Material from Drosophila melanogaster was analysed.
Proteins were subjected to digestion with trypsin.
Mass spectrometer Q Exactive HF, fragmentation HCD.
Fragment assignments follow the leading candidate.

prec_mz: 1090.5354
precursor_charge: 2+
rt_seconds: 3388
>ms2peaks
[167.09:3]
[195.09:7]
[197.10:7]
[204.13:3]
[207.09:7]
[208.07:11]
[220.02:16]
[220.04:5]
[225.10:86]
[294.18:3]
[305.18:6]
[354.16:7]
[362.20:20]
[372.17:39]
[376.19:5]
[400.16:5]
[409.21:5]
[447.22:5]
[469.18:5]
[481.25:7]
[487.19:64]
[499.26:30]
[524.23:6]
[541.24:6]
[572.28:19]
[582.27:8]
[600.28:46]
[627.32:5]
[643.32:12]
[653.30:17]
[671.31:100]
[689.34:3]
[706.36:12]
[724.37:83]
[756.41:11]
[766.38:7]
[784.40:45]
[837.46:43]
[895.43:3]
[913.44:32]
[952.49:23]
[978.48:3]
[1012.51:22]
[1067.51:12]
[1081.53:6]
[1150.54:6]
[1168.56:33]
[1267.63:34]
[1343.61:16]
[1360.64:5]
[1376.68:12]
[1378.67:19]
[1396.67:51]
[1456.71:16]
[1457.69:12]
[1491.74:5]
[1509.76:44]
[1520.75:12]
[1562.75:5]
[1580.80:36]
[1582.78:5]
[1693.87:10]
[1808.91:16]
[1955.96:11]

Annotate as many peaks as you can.
204.13 -> y2 +GK, 305.18 -> y3 +T, 362.20 -> y4 +G, 499.26 -> y5 +H, 627.32 -> y6 +Q, 724.37 -> y7 +P, 837.46 -> y8 +L, 952.49 -> y9 +D, 1067.51 -> y10 +D, 1168.56 -> y11 +T, 1267.63 -> y12 +V, 1396.67 -> y13 +E, 1509.76 -> y14 +I, 1580.80 -> y15 +A, 1693.87 -> y16 +L, 1808.91 -> y17 +D, 1955.96 -> y18 +F, 978.48 -> y18^2, 225.10 -> b2 +SH, 372.17 -> b3 +F, 487.19 -> b4 +D, 600.28 -> b5 +L, 671.31 -> b6 +A, 784.40 -> b7 +I, 913.44 -> b8 +E, 1012.51 -> b9 +V, 1343.61 -> b12 +TDD, 1456.71 -> b13 +L, 481.25 -> y5-H2O, 706.36 -> y7-H2O, 1150.54 -> y11-H2O, 1378.67 -> y13-H2O, 1491.74 -> y14-H2O, 207.09 -> b2-H2O, 354.16 -> b3-H2O, 469.18 -> b4-H2O, 582.27 -> b5-H2O, 653.30 -> b6-H2O, 766.38 -> b7-H2O, 895.43 -> b8-H2O, 197.10 -> a2, 572.28 -> a5, 643.32 -> a6, 1081.53 -> precursor-H2O^2, 167.09 -> int HG-CO, 195.09 -> int HG, 376.19 -> int FDL, 400.16 -> int HFD, 447.22 -> int FDLA

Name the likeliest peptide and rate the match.
SHFDLAIEVTDDLPQHGTGK 0.99

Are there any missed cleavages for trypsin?
It has none.

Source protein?
GM14349p (anon-WO0153538.36, Q9VAC1), residues 210 to 229.

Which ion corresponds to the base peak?
Peak at m/z 671.31, assigned b6: the first 6 residues (SHFDLA), charge 1+.